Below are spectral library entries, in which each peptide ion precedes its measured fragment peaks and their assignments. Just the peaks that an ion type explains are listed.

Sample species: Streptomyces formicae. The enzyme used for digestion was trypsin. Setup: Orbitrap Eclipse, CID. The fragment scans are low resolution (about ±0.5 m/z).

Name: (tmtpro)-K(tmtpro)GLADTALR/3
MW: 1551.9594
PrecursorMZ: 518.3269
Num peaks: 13
175.02 5 y1
369.23 8 b1(2+)
454.33 7 b3(2+)
460.28 64 y4
461.26 8 y4 isotope
489.83 3 b4(2+)
547.39 100 b5(2+)
597.81 5 b6(2+)
633.40 26 b7(2+)
646.42 4 y6
689.99 23 b8(2+)
816.50 6 y8
817.50 2 y8 isotope
Reliability: very strong

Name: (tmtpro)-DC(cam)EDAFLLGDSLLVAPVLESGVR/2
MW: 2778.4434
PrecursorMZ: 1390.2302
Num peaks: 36
420.20 11 b1
824.37 63 b4
825.35 29 b4 isotope
856.53 75 y8
857.54 43 y8 isotope
895.35 33 b5
896.35 10 b5 isotope
927.51 100 y9
1014.46 13 a6
1026.60 37 y10
1027.61 26 y10 isotope
1042.47 53 b6
1043.46 24 b6 isotope
1139.68 31 y11
1140.67 27 y11 isotope
1155.58 61 b7
1156.53 36 b7 isotope
1252.73 11 y12
1268.67 69 b8
1269.65 58 b8 isotope
1325.62 11 b9
1339.83 87 y13
1440.73 62 b10
1441.70 65 b10 isotope
1454.83 15 y14
1511.87 61 y15
1527.72 9 b11
1622.81 10 b12-18
1624.97 31 y16
1640.77 17 b12
1738.05 16 y17
1753.85 32 b13
1852.98 48 b14
1885.07 8 y18
1923.98 31 b15
1956.13 25 y19
Reliability: very strong

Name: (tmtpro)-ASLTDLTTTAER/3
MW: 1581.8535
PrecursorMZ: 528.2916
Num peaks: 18
304.18 19 y2
375.21 41 y3
453.29 77 b6(2+)
476.29 43 y4
477.18 11 y4 isotope
503.78 100 b7(2+)
522.35 93 p-18(3+)
545.26 63 b8-18(2+)
576.37 20 b3
577.30 68 y5
578.27 14 y5 isotope
595.93 72 b9-18(2+) or y11-17(2+)
631.38 30 b10-18(2+)
677.46 13 b4
678.34 75 y6
679.34 16 y6 isotope
792.46 39 b5
793.47 9 b5 isotope
Reliability: very strong